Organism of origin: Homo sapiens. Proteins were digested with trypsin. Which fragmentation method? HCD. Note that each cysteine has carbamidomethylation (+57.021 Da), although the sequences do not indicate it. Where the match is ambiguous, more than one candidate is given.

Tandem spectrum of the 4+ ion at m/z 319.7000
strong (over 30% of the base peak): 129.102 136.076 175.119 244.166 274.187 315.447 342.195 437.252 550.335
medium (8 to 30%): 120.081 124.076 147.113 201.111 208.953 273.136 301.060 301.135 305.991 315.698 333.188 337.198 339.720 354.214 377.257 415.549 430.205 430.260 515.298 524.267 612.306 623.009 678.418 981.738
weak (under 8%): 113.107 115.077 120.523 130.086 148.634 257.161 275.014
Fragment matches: y1 +R (175.119); y2 +V (274.187); y3 +Y (437.252); y4 +L (550.335); y5^2 +K (339.720); b2^2 +KK (129.102); y2-NH3 (257.161); b3-NH3 (354.214); p-NH3^4 (315.447); imm. Y (136.076); p-NH3^4 M+1 (315.698)
Best match: KKNNIKLYVR, good
Modified residues: none; Cleavages seen: 6 of 9; Order not fixed by the main ion series: N3-I5